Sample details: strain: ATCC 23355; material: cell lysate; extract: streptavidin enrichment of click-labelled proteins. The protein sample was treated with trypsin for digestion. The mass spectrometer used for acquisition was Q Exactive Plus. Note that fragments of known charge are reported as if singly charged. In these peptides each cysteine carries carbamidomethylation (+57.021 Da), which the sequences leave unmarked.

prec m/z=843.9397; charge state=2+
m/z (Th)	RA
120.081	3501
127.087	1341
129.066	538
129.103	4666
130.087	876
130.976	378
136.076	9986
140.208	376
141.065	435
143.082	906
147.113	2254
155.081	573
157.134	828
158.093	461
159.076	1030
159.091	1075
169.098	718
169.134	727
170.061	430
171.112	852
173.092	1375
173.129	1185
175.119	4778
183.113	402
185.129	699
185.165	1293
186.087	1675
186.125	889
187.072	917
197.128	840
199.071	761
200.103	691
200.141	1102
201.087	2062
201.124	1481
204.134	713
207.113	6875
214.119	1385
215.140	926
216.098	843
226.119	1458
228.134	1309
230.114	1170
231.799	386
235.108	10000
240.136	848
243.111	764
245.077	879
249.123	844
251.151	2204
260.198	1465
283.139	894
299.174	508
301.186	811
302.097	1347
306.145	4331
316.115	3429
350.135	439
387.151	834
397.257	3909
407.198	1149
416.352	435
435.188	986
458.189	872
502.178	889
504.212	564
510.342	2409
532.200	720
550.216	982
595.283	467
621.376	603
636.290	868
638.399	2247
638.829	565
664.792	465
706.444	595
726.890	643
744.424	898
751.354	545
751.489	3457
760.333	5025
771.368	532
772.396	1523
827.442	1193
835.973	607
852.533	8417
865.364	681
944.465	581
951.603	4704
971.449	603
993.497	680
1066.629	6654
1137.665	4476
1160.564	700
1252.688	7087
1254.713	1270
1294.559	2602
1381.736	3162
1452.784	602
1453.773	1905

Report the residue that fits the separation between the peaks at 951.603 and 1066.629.
The gap is 115.026, which matches aspartate (D), residue mass 115.027.

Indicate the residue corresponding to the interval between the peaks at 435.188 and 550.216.
The residue mass of aspartate (D) is 115.027, which matches the gap of 115.028.

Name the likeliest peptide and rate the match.
YAAEDADVTLQLHLK (99%)

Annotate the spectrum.
235.108 is b2, 136.076 is Y immonium, 852.533 is y7, 1252.688 is y11, 207.113 is a2, 1066.629 is y9, 951.603 is y8, 129.103 is y1-H2O, 1137.665 is y10, 306.145 is b3, 397.257 is y3, 751.489 is y6, 316.115 is internal AED, 1381.736 is y12, 510.342 is y4, 147.113 is y1, 638.399 is y5, 251.151 is internal LH, 201.087 is internal AE, 201.124 is internal VT, 260.198 is y2, 173.092 is internal AE-CO, 302.097 is internal DAD, 173.129 is internal VT-CO, 159.076 is internal DA-CO, 435.188 is b4, 550.216 is b5, 215.140 is internal TL, 187.072 is internal DA, 143.082 is internal AA, 245.077 is internal ED, 130.087 is y1-NH3, 197.128 is internal TL-H2O, 387.151 is internal AAED, 532.200 is b5-H2O, 726.890 is y13++, 621.376 is y5-NH3, 1452.784 is y13, 183.113 is internal VT-H2O

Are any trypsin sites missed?
No missed sites.

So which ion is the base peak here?
m/z: 235.108 | Ion: b2 | Description: the first 2 residues (YA), charge 1+

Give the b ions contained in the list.
b2, b3, b4 and b5.